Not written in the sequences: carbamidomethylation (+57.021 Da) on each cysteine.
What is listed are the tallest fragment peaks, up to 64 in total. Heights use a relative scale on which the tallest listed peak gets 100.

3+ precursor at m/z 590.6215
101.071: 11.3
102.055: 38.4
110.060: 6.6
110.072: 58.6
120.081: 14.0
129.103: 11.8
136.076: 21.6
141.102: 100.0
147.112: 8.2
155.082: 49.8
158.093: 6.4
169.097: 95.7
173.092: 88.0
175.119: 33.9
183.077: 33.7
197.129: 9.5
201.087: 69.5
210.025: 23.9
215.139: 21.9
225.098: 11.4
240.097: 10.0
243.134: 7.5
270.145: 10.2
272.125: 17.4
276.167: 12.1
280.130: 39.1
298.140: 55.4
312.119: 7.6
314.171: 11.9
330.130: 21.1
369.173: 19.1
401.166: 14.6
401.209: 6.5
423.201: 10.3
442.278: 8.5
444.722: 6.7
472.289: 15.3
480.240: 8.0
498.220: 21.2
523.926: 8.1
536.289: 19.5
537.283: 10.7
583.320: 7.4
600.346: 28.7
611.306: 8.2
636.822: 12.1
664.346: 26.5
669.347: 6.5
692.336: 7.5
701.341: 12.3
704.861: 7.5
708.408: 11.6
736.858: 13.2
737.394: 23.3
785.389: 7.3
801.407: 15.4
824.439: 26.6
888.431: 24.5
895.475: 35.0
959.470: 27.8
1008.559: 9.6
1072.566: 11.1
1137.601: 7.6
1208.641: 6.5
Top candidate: EAPAEAEIASHQLM[Oxidation]TR [near certain]
Modifications: oxidation on M14
Elemental formula: C73H120N22O27S
Monoisotopic mass: 1768.8414 Da
Mass error: +0.7 ppm
Share of listed intensity explained: 84%
Taxon: Bordetella bronchiseptica
Order taken from the database: E1-A2, A6-E7
Peak assignments:
101.071: 11.3 <imm Q>
102.055: 38.4 <a(1)>
110.060: 6.6 <?>
110.072: 58.6 <imm H>
120.081: 14.0 <?>
129.103: 11.8 <?>
136.076: 21.6 <?>
141.102: 100.0 <internal AP-CO>
147.112: 8.2 <?>
155.082: 49.8 <?>
158.093: 6.4 <y(1)-NH3>
169.097: 95.7 <internal AP>
173.092: 88.0 <a(2)>
175.119: 33.9 <y(1)>
183.077: 33.7 <b(2)-H2O>
197.129: 9.5 <?>
201.087: 69.5 <b(2)>
210.025: 23.9 <?>
215.139: 21.9 <internal EI-CO>
225.098: 11.4 <internal SH>
240.097: 10.0 <?>
243.134: 7.5 <internal EI>
270.145: 10.2 <a(3)>
272.125: 17.4 <internal AEA>
276.167: 12.1 <y(2)>
280.130: 39.1 <b(3)-H2O>
298.140: 55.4 <b(3)>
312.119: 7.6 <internal EAE-H2O>
314.171: 11.9 <internal AEI>
330.130: 21.1 <internal EAE>
369.173: 19.1 <b(4)>
401.166: 14.6 <internal AEAE>
401.209: 6.5 <y(6)++>
423.201: 10.3 <y(3)>
442.278: 8.5 <?>
444.722: 6.7 <y(7)++>
472.289: 15.3 <y(4)-CH4SO>
480.240: 8.0 <y(8)++>
498.220: 21.2 <b(5)>
523.926: 8.1 <y(14)+++>
536.289: 19.5 <y(4)>
537.283: 10.7 <?>
583.320: 7.4 <?>
600.346: 28.7 <y(5)-CH4SO>
611.306: 8.2 <internal PAEAEI>
636.822: 12.1 <y(11)++>
664.346: 26.5 <y(5)>
669.347: 6.5 <y(12)-CH4SO++>
692.336: 7.5 <y(12)-H2O++>
701.341: 12.3 <y(12)++>
704.861: 7.5 <y(13)-CH4SO++>
708.408: 11.6 <?>
736.858: 13.2 <y(13)++>
737.394: 23.3 <?>
785.389: 7.3 <y(14)++>
801.407: 15.4 <y(6)>
824.439: 26.6 <y(7)-CH4SO>
888.431: 24.5 <y(7)>
895.475: 35.0 <y(8)-CH4SO>
959.470: 27.8 <y(8)>
1008.559: 9.6 <y(9)-CH4SO>
1072.566: 11.1 <y(9)>
1137.601: 7.6 <y(10)-CH4SO>
1208.641: 6.5 <y(11)-CH4SO>

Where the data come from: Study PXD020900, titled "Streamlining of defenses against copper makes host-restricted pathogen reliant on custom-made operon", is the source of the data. The sample originates from Bordetella bronchiseptica. Sample conditions: material: cells; medium: Stainer-Scholte medium. For digestion, trypsin was used. Measurements were performed with Q Exactive as the instrument.